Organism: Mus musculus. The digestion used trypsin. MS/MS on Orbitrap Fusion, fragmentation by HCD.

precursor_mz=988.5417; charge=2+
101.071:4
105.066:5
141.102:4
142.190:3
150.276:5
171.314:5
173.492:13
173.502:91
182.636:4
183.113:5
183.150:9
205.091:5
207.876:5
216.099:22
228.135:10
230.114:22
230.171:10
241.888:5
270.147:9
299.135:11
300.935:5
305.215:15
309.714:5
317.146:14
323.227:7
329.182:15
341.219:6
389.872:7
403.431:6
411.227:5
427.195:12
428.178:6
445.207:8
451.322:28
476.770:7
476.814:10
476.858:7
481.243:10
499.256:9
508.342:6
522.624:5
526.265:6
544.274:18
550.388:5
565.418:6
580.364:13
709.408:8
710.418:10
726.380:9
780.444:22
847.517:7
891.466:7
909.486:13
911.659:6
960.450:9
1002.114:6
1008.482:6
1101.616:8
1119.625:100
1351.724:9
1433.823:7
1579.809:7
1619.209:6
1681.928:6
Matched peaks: y(1) = 451.32, y(2) = 580.36, y(3) = 709.41, y(4) = 780.44, y(5) = 909.49, y(7) = 1119.63, b(2) = 216.10, b(3) = 317.15, b(4) = 445.21, b(5) = 544.27, y(7)-H2O = 1101.62, b(3)-H2O = 299.14, b(4)-H2O = 427.20, b(4)-NH3 = 428.18, b(5)-H2O = 526.27, b(7)-H2O = 726.38, internal QV = 228.14, internal QT = 230.11, internal TQV = 329.18, internal QVI = 341.22, internal PLEA = 411.23, Imm-Q = 101.07, whole tag = 305.22
Putative IDs:
- SQTQVISIPLEAEEK[TMTpro] [confident, 99%]
Chemical formula: C80[13C]7H147N19[15N]2O30
Precursor mass error: -5.6 ppm
Backbone bonds with an ion: 10 of 14
Species: Mus musculus
Measured neutral mass: 1975.069 Da
Order not fixed by the main ion series: S1-Q2, I6-I8, P9-L10